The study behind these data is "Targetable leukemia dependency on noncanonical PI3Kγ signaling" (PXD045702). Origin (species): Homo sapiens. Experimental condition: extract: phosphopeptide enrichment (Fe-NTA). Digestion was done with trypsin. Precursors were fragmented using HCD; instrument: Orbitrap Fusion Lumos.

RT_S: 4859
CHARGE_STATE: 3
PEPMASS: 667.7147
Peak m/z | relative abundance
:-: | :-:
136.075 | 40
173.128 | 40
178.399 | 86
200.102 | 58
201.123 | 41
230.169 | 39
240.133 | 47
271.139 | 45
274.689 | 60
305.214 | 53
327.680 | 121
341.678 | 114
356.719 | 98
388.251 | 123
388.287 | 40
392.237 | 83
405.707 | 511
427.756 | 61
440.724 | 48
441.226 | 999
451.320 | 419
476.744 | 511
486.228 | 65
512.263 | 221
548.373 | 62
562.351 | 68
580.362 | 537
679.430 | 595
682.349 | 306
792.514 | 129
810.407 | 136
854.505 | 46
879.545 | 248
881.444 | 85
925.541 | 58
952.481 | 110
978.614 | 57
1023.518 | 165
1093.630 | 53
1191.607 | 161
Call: [TMTpro]-T[Phospho]PVQAAAVSIVEK[TMTpro]
Assignment confidence: 99%
Calculated monoisotopic mass: 2000.1204 Da | Error: +0.9 ppm | Backbone bonds with an ion: 11 of 12 | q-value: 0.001 | Protein's organism: Homo sapiens | Observed mass: 2000.122 Da
Assigned peaks: 173.128: SI-CO internal | 200.102: QA internal | 201.123: SI internal | 271.139: QAA internal | 305.214: tag ion | 388.251: y4-NH3^2 | 451.320: y1 | 486.228: b1 | 562.351: y2-H2O | 580.362: y2 | 679.430: y3 | 682.349: b3 | 792.514: y4 | 810.407: b4 | 854.505: b6-H3PO4 | 879.545: y5 | 881.444: b5 | 925.541: b7-H3PO4 | 952.481: b6 | 978.614: y6 | 1023.518: b7 | 1191.607: b9-H2O